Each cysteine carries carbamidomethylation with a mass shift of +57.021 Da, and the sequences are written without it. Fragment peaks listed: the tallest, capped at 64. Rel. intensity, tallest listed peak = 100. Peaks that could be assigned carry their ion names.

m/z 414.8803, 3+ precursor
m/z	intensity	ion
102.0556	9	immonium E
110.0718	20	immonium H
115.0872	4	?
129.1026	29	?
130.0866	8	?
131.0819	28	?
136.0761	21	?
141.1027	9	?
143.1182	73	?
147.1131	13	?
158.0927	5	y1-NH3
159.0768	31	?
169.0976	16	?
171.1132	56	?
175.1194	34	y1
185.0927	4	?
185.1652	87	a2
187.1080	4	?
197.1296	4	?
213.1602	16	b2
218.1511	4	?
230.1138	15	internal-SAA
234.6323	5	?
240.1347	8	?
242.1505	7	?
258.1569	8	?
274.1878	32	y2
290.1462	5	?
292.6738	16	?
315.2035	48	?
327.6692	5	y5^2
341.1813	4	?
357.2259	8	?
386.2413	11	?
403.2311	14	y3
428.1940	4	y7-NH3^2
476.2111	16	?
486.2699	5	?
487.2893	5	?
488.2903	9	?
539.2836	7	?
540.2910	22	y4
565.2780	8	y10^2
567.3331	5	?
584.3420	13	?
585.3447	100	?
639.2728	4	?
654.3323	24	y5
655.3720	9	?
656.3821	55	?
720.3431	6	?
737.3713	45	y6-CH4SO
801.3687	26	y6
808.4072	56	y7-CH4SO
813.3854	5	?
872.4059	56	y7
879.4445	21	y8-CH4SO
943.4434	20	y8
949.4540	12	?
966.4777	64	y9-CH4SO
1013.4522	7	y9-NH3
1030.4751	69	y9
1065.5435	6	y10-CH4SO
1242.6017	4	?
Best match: IVSAAM[Oxidation]NHEVR
Reliability: 99%
Runners-up: none
Modifications: oxidation on M6 | Monoisotopic mass: 1241.6187 Da | Precursor mass error: +0.3 ppm | Backbone bonds with an ion: 10 of 10 | Protein: Uncharacterized protein (Tb07.26A24.470, Q57X86) | Position in protein: 599-609 | Observed mass: 1241.619 Da | Order taken from the database: none

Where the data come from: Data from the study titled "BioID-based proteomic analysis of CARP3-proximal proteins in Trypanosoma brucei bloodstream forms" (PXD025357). This one is from Trypanosoma brucei. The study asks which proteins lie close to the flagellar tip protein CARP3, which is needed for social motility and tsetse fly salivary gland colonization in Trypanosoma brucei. BioID streptavidin enrichment; short SDS-PAGE single band, reduction, alkylation, in-gel trypsin digest; nanoLC C18 108 min gradient on Q Exactive, positive mode, top-12 data-dependent HCD. Conditions of this sample: material: cells; time: bloodstream form. Digestion protease: trypsin. Acquired on Q Exactive. Fragments with a clear isotope pattern were recalculated as singly charged ions.